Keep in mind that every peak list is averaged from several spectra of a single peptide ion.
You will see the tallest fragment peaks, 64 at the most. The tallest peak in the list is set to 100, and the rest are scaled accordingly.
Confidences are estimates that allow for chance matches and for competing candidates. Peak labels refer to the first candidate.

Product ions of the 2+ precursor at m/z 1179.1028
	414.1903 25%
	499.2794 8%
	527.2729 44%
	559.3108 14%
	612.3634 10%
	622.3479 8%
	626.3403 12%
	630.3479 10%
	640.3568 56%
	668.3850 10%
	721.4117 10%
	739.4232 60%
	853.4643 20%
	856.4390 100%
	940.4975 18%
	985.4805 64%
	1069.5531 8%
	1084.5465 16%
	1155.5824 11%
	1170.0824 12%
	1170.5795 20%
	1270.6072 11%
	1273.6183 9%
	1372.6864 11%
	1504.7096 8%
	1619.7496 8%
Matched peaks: b5 414.1903, a6 499.2794, b6 527.2729, y5 559.3108, a7 612.3634, b7-H2O 622.3479, y6 630.3479, b7 640.3568, b8-H2O 721.4117, b8 739.4232, b9 853.4643, y8 856.4390, b10 940.4975, y9 985.4805, b11-H2O 1069.5531, y10 1084.5465, y11 1155.5824, parent-H2O^2+ 1170.0824, parent-NH3^2+ 1170.5795, y12 1270.6072, b13 1273.6183, b14 1372.6864, y14 1504.7096
Match: EAAAAILVNSFDAVEPEAAEALR
Confidence: confident, 98%
Theoretical neutral mass: 2356.1911 Da
Explained intensity: 95%

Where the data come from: The sample material stems from Zea mays. Spectra were acquired by CID fragmentation.